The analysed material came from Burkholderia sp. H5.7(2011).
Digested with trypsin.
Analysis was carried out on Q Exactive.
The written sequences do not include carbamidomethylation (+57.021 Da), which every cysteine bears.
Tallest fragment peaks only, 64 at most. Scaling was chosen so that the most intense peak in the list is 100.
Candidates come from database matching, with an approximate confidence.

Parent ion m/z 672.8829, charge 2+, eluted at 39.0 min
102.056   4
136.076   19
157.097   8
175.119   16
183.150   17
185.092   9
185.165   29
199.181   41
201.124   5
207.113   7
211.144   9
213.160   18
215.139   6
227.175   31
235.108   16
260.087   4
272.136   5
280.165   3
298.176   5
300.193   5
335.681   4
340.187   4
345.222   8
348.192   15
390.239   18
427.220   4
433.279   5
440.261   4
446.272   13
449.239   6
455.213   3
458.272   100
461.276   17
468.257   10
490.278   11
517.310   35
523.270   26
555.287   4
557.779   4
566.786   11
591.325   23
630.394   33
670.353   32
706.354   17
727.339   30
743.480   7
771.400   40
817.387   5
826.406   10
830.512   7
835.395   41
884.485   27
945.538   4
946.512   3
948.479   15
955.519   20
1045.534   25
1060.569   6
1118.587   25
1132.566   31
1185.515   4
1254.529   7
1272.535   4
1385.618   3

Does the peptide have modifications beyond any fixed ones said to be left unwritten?
No, there is none to report.

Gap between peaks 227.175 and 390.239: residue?
A gap of 163.064 fits tyrosine (Y), residue mass 163.063.

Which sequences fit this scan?
LIYAITPDPSVR
Probability: 0.99
Close rivals: none

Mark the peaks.
458.272 y4
199.181 a2
771.400 y7
670.353 y6
227.175 b2
884.485 y8
1118.587 y10
955.519 y9
136.076 imm. Y
390.239 b3
461.276 b4
175.119 y1
235.108 int YA
348.192 int IYA
185.092 int PS
157.097 int PS-CO
207.113 int YA-CO
215.139 int IT
449.239 int YAIT
433.279 a4
335.681 y6++
427.220 int ITPD
555.287 y5-H2O
440.261 y4-H2O
Likely also present: VISPIEDTPAFR, charge 2, m/z 672.86; its peaks: b2 213.160, b3 300.193, y4 490.278, y5 591.325, y6 706.354, y7 835.395, y8 948.479, y9 1045.534, y10 1132.566